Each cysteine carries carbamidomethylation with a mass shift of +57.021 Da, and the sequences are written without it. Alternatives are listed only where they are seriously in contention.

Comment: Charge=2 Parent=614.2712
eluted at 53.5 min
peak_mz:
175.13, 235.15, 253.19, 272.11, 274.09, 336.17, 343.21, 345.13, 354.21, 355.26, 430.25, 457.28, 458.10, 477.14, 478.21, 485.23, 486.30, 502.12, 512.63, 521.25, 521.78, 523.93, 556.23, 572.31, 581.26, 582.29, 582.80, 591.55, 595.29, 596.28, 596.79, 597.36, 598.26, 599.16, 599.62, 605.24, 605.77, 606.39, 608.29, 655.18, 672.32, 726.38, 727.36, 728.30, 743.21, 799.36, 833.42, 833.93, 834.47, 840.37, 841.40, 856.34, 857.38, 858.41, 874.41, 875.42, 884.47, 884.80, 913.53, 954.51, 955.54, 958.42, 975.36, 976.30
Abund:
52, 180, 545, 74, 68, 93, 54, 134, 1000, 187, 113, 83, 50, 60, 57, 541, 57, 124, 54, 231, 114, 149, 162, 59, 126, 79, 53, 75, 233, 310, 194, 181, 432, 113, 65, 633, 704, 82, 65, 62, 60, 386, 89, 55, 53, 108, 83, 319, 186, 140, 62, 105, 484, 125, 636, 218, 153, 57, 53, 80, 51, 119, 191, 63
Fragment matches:
| m/z | ion |
|---|---|
| 253.19 | y2 |
| 354.21 | y3 |
| 485.23 | y4 |
| 556.23 | y5 |
| 726.38 | y7 |
| 840.37 | y8 |
| 954.51 | y9 |
| 521.25 | y10++ |
| 274.09 | b3 |
| 502.12 | b5 |
| 672.32 | b7 |
| 743.21 | b8 |
| 874.41 | b9 |
| 975.36 | b10 |
| 235.15 | y2-H2O |
| 336.17 | y3-H2O |
| 595.29 | y6-H2O |
| 598.26 | b6-NH3 |
| 655.18 | b7-NH3 |
| 856.34 | b9-H2O |
| 857.38 | b9-NH3 |
| 958.42 | b10-NH3 |
| 605.77 | p-H2O++ |
| 355.26 | y3 M+1 |
| 486.30 | y4 M+1 |
| 599.16 | b6-NH3 M+1 |
| 727.36 | y7 M+1 |
| 841.40 | y8 M+1 |
| 858.41 | b9-NH3 M+1 |
| 875.42 | b9 M+1 |
| 955.54 | y9 M+1 |
| 976.30 | b10 M+1 |
Leading candidate: DASNNLGAMTPH
Conf.: 0.99
Modifications: none | Elemental formula: C49H78N16O19S | Error: -5.8 ppm | Share of listed intensity explained: 66% | Bond coverage: 8 of 11 | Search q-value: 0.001 | Measured neutral mass: 1226.528 Da | Specificity: one end was not made by the enzyme | Order not fixed by the main ion series: D1-A2, L6-G7, P11-H12

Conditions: Sample species: Prymnesium parvum. Recorded for this sample: strain: 12B1; material: lyophilized cell pellet; extract: tryptic peptides (urea/SDS lysate). The proteins had been digested by trypsin. For these measurements the instrument was Orbitrap Fusion and fragmentation was done by CID. The fragment scans are low resolution (about ±0.5 m/z).